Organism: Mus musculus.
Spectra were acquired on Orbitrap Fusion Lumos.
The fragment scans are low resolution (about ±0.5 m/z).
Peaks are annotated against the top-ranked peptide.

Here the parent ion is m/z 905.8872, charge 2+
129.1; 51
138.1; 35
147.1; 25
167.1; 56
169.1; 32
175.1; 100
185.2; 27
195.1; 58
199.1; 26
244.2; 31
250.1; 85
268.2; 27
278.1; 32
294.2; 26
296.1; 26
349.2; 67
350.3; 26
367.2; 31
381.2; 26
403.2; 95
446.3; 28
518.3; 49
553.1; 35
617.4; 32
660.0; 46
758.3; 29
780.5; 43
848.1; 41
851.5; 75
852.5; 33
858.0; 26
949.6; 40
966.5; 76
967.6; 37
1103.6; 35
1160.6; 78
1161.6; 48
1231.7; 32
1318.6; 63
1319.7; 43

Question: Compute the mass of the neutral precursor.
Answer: The value is 1809.760 Da, the product of (m/z − 1.00728) and 2.

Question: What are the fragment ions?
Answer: y1 at 175.1, y3 at 403.2, y4 at 518.3, y5 at 617.4, y6 at 780.5, y7 at 851.5, y8 at 966.5, y9 at 1103.6, y10 at 1160.6, y11 at 1231.7, y12 at 1318.6, y12 2+ at 660.0, y14 2+ at 758.3, b2-H3PO4 at 199.1, b3-H3PO4 at 296.1, y7 iso1 at 852.5, y8 iso1 at 967.6, y10 iso1 at 1161.6, y12 iso1 at 1319.7

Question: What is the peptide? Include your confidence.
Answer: ES[Phospho]PVSAGHDAYVDLDR
P(correct): 0.99
Could also be: none

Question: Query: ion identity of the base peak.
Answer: mz=175.1; ion=y1; description=the last residue (R), charge 1+